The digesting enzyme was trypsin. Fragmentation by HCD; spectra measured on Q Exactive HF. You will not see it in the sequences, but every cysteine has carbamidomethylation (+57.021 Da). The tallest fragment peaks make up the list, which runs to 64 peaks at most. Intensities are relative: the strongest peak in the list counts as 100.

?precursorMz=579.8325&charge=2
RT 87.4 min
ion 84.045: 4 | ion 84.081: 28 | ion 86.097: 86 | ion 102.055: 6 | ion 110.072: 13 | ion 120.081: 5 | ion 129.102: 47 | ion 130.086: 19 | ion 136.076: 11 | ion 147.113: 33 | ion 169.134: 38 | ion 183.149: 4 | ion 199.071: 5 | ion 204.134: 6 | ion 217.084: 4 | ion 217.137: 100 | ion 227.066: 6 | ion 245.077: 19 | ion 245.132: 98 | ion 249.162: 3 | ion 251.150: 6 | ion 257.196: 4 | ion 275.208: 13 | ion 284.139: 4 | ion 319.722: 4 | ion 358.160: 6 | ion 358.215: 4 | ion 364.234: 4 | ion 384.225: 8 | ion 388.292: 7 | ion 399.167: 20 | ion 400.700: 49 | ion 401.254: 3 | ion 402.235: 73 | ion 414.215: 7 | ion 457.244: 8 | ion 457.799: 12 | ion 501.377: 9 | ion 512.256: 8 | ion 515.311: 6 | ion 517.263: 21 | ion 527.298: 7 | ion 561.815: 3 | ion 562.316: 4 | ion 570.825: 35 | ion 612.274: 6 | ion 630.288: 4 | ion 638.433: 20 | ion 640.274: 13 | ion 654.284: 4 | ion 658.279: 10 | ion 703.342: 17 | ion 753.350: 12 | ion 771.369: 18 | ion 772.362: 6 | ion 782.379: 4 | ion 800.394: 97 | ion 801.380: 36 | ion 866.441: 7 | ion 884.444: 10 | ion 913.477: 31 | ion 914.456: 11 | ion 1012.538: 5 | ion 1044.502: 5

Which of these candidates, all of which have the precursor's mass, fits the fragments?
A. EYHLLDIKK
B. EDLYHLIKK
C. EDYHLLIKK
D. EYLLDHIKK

Candidate B. b and y ions that find a matching peak: 7 for A, 15 for B, 11 for C and 7 for D.

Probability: 99%
Fragment annotation: E-H2O immonium (84.045), K-NH3 immonium (84.081), L/I immonium (86.097), a1 (102.055), H immonium (110.072), y1-H2O (129.102), y1-NH3 (130.086), Y immonium (136.076), y1 (147.113), a2 (217.084), b2-H2O (227.066), b2 (245.077), y2-H2O (257.196), y2 (275.208), y5 2+ (319.722), b3 (358.160), HLI internal (364.234), y3 (388.292), y6 2+ (401.254), LYH internal (414.215), y7 2+ (457.799), y4 (501.377), y8 2+ (515.311), LYHL internal (527.298), precursor-H2O 2+ (570.825), a5 (630.288), y5 (638.433), b5-H2O (640.274), b5 (658.279), b6-H2O (753.350), b6 (771.369), b7-H2O (866.441), b7 (884.444), b8 (1012.538)